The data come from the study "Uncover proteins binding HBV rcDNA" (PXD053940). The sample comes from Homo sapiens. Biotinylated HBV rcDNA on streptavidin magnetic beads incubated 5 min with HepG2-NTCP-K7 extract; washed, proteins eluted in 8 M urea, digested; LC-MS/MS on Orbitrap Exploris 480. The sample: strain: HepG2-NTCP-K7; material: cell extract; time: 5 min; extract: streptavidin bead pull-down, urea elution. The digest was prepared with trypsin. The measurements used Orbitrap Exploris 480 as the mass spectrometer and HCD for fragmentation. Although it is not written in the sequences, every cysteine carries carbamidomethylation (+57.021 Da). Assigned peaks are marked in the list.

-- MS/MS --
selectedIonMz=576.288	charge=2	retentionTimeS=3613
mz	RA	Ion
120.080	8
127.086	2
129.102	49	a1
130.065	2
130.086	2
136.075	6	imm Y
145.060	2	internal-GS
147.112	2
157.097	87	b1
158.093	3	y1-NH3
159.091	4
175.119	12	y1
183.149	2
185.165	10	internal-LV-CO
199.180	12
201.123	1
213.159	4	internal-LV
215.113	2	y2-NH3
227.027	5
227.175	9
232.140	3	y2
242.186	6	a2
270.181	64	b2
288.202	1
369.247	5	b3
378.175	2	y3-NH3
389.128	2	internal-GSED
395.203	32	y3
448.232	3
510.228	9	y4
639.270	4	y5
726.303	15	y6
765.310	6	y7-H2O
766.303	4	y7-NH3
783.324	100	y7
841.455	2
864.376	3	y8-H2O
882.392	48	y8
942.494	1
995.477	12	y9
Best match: [Carbamyl]-LLVGSEDYGR
Estimated confidence: high
Modifications: carbamylation on the N-terminus
Elemental formula: C49H78N14O18
Calculated monoisotopic mass: 1150.5619 Da
Intensity explained: 90%
Bonds covered: 9 of 9
Organism: Homo sapiens
Measured neutral mass: 1150.561 Da
Stretches of unproven order: none